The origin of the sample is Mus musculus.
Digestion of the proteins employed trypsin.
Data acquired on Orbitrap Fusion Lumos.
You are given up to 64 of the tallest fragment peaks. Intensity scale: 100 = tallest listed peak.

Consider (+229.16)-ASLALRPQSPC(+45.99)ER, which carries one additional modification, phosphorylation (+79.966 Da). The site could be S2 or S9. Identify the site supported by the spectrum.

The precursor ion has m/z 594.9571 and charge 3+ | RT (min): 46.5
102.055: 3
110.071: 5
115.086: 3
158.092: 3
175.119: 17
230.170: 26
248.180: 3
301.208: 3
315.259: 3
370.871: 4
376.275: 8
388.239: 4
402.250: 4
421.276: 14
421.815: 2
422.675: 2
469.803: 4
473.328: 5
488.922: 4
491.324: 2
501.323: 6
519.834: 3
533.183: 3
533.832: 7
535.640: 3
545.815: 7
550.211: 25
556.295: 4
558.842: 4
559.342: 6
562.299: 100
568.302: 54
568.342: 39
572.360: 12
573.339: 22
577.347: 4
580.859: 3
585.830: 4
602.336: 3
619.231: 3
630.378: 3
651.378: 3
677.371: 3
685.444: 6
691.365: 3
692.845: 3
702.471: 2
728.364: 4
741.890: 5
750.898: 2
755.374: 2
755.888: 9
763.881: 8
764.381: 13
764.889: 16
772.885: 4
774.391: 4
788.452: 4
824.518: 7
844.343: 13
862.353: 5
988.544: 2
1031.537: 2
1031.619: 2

The modification resides on S9; written in full, (+229.16)-ASLALRPQS(+79.97)PC(+45.99)ER. Modification at S9 explains b6 2+ at 421.276, b8 2+ at 533.832 and b4 at 572.360; modification at S2 does not.

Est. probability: 0.99
Labelled peaks: {"175.119": "y1", "550.211": "y4", "301.208": "b1", "388.239": "b2", "501.323": "b3", "572.360": "b4", "685.444": "b5", "421.276": "b6 2+", "469.803": "b7 2+", "533.832": "b8 2+", "158.092": "y1-NH3", "533.183": "y4-NH3", "619.231": "y5-H3PO4", "844.343": "y7-H3PO4", "422.675": "y7-H3PO4 2+", "692.845": "y12-H3PO4 2+", "824.518": "b6-NH3", "568.342": "b9-H3PO4 2+", "691.365": "b11-H3PO4 2+", "755.888": "b12-H3PO4 2+", "473.328": "a3", "562.299": "precursor-H3PO4 3+", "102.055": "E immonium", "230.170": "intact tag"}